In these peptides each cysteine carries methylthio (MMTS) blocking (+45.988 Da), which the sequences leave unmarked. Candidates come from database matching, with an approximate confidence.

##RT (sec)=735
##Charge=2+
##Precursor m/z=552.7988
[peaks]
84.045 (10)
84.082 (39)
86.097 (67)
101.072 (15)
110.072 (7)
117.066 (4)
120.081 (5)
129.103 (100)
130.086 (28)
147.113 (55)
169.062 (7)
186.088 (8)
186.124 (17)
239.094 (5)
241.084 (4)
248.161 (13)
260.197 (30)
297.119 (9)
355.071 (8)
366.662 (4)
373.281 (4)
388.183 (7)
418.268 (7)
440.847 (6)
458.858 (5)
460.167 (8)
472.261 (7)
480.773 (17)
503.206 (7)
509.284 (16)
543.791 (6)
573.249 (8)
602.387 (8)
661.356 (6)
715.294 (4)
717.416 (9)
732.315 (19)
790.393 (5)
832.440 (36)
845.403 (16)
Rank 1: SGKDDTQIIK
Confidence: 99%
Lower-ranked matches: -
Modified residues: none
Molecular formula: C46H81N13O18
Calculated mass: 1103.5823 Da
Precursor error: +0.7 ppm
Measured neutral mass: 1103.583 Da
Residues whose order the peaks leave open: T6-Q7
Ions assigned: 84.045 [Q-NH3 immonium], 84.082 [K-NH3 immonium], 86.097 [L/I immonium], 101.072 [Q immonium], 117.066 [a2], 129.103 [y1-H2O], 130.086 [y1-NH3], 147.113 [y1], 186.124 [internal GK], 260.197 [y2], 366.662 [b7²⁺], 373.281 [y3], 388.183 [b4], 460.167 [internal DDTQ], 472.261 [y8-NH3²⁺], 480.773 [y8²⁺], 503.206 [b5], 509.284 [y9²⁺], 543.791 [parent-H2O²⁺], 602.387 [y5], 715.294 [b7-NH3], 717.416 [y6], 732.315 [b7], 832.440 [y7], 845.403 [b8]

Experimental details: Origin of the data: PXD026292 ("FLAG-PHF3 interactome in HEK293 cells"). The sample is from Homo sapiens. The sample: strain: HEK293T; material: cells (anti-FLAG immunoprecipitate); time: 48 h after transfection; extract: glycine eluate, trypsin digest. Peptides were produced with trypsin as the protease. Measured on Q Exactive (HCD).